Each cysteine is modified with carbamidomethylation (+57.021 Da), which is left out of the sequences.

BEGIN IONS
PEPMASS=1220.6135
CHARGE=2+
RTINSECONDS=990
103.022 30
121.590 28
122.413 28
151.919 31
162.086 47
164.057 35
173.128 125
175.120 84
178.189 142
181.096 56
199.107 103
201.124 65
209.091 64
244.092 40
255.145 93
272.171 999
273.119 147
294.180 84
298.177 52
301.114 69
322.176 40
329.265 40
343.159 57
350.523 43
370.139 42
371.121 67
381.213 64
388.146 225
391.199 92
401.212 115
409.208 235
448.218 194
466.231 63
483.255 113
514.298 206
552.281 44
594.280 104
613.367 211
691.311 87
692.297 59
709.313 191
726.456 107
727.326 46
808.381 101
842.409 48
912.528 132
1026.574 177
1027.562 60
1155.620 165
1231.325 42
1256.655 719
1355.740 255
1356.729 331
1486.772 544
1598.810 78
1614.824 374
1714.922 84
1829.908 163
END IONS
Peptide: EPLSGQDVQMVTENWLVLEPR
Match confidence: 99%
Could also be: none found
Molecular formula: C107H170N28O35S | Calculated mass: 2439.2104 Da | Precursor mass error: +0.8 ppm | Matched intensity: 75% | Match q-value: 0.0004 | Measured neutral mass: 2439.212 Da | Order not shown by the fragments: E1-D7
Identified fragments: 175.120 (y1), 272.171 (y2), 401.212 (y3), 514.298 (y4), 613.367 (y5), 726.456 (y6), 912.528 (y7), 1026.574 (y8), 1155.620 (y9), 1256.655 (y10), 1355.740 (y11), 1486.772 (y12), 1614.824 (y13), 727.326 (b7), 255.145 (y2-NH3), 209.091 (b2-H2O), 322.176 (b3-H2O), 409.208 (b4-H2O), 466.231 (b5-H2O), 594.280 (b6-H2O), 709.313 (b7-H2O), 808.381 (b8-H2O), 199.107 (a2), 173.128 (internal-LS-CO), 201.124 (internal-LS), 244.092 (internal-QD), 273.119 (internal-SGQ), 298.177 (internal-PLS), 301.114 (internal-GQD), 343.159 (internal-QDV), 388.146 (internal-SGQD), 483.255 (internal-PLSGQ)

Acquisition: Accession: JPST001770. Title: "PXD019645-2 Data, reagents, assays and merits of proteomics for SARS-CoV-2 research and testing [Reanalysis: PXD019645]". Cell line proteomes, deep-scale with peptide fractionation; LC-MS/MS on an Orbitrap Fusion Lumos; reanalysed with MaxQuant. The proteins underwent trypsin digestion. Instrument for these spectra: Orbitrap Fusion Lumos.